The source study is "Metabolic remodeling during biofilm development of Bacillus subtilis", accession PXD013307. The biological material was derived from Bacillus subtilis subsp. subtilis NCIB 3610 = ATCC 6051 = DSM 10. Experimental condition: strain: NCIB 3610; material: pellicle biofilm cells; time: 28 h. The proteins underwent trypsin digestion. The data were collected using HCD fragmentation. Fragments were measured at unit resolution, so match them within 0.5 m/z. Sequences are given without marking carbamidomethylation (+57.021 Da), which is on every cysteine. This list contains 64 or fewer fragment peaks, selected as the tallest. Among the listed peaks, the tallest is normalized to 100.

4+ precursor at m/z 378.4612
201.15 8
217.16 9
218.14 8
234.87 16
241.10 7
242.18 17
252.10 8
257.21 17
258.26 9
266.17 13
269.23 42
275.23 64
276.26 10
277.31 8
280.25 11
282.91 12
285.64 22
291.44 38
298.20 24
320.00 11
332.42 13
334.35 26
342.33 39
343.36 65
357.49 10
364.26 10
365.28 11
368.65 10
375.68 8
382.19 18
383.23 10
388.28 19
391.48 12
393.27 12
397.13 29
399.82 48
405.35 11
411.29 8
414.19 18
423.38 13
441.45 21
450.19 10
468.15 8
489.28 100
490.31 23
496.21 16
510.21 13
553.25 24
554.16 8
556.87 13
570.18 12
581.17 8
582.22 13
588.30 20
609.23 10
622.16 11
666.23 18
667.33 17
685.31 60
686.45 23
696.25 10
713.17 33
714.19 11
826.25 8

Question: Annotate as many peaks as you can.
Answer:
217.16	a2
275.23	y2
343.36	y6²⁺
382.19	b3
388.28	y3
423.38	y7²⁺
489.28	y4
490.31	y4 iso1
510.21	b4
581.17	a5
588.30	y5
609.23	b5
666.23	b6
685.31	y6
686.45	y6 iso1
826.25	b7

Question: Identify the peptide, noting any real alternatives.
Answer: LMHQVGCPVTIKK (very strong)